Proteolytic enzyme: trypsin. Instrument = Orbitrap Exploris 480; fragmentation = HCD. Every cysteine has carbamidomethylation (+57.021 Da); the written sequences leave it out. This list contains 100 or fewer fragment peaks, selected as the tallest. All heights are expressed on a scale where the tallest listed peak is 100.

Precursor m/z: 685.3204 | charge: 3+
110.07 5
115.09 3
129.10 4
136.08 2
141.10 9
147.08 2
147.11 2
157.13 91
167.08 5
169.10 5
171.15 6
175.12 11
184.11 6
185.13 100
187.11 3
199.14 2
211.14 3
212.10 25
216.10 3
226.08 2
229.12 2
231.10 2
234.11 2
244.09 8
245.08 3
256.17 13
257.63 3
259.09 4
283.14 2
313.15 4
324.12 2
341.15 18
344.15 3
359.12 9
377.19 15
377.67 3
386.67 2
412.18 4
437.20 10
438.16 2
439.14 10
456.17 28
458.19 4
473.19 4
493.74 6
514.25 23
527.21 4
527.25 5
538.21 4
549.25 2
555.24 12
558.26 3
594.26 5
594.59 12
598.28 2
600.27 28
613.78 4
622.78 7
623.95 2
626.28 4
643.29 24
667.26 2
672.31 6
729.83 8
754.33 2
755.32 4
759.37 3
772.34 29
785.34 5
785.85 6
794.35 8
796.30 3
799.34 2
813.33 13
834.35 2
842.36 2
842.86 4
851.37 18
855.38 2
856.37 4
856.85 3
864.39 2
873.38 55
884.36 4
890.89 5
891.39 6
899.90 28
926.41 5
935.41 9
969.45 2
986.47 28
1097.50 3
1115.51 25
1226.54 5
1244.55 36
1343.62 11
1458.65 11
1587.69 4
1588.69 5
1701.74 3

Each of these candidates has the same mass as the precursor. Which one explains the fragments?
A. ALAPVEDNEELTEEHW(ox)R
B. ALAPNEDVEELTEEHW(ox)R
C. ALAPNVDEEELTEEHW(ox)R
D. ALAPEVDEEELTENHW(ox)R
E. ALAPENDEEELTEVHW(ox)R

Option B. Ion matches (b and y): 21 for A, 27 for B, 23 for C, 10 for D and 14 for E.

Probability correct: 90%
Marked peaks:
m/z 175.12: y(1)
m/z 377.19: y(2)
m/z 514.25: y(3)
m/z 257.63: y(3)++
m/z 643.29: y(4)
m/z 772.34: y(5)
m/z 386.67: y(5)++
m/z 873.38: y(6)
m/z 437.20: y(6)++
m/z 986.47: y(7)
m/z 493.74: y(7)++
m/z 1115.51: y(8)
m/z 558.26: y(8)++
m/z 1244.55: y(9)
m/z 622.78: y(9)++
m/z 1343.62: y(10)
m/z 672.31: y(10)++
m/z 1458.65: y(11)
m/z 729.83: y(11)++
m/z 1587.69: y(12)
m/z 794.35: y(12)++
m/z 1701.74: y(13)
m/z 851.37: y(13)++
m/z 899.90: y(14)++
m/z 600.27: y(14)+++
m/z 935.41: y(15)++
m/z 623.95: y(15)+++
m/z 185.13: b(2)
m/z 256.17: b(3)
m/z 313.15: y(4)-H2O++
m/z 754.33: y(5)-H2O
m/z 377.67: y(5)-H2O++
m/z 855.38: y(6)-H2O
m/z 856.37: y(6)-NH3
m/z 1097.50: y(8)-H2O
m/z 549.25: y(8)-H2O++
m/z 1226.54: y(9)-H2O
m/z 613.78: y(9)-H2O++
m/z 785.34: y(12)-H2O++
m/z 842.36: y(13)-H2O++
m/z 842.86: y(13)-NH3++
m/z 890.89: y(14)-H2O++
m/z 891.39: y(14)-NH3++
m/z 926.41: y(15)-H2O++
m/z 157.13: a(2)
m/z 141.10: AP-CO internal
m/z 169.10: AP internal
m/z 184.11: PN-CO internal
m/z 212.10: PN internal
m/z 216.10: NE-CO internal
m/z 226.08: NE-H2O internal
m/z 229.12: VE internal
m/z 231.10: TE internal
m/z 244.09: NE internal
m/z 245.08: ED internal
m/z 259.09: EE internal
m/z 283.14: APN internal
m/z 341.15: PNE internal
m/z 344.15: EDV internal
m/z 359.12: NED internal
m/z 412.18: APNE internal
m/z 456.17: PNED internal
m/z 458.19: NEDV internal
m/z 473.19: EDVE internal
m/z 555.24: PNEDV internal
m/z 110.07: immonium H
m/z 785.85: y(12)-H2O++ 13C
m/z 1588.69: y(12) 13C